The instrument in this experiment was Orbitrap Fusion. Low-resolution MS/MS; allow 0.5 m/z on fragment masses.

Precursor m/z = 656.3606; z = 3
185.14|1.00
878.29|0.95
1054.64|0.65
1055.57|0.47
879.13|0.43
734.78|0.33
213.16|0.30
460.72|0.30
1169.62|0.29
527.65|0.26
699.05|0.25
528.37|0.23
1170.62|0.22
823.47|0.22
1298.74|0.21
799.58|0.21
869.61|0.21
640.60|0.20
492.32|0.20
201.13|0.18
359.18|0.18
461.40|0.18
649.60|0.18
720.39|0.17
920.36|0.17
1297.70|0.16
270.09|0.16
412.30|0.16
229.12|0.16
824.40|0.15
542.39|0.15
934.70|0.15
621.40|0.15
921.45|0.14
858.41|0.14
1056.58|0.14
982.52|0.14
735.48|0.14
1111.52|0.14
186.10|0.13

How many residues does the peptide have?
Residue count: 18.

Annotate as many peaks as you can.
185.14  y1
878.29  y16(2+)
1054.64  y9
1055.57  y9 M+1
734.78  y13(2+)
213.16  b2
1169.62  y10
699.05  y12(2+)
1170.62  y10 M+1
640.60  y11-H2O(2+)
492.32  y4
649.60  y11(2+)
720.39  y6
1297.70  y11
270.09  b3
934.70  y17(2+)
621.40  y5
1111.52  b11

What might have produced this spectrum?
VLGTEAVQDPTK(+8)VEAHVR(+10) (prob. 99%)

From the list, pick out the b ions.
b2, b3 and b11.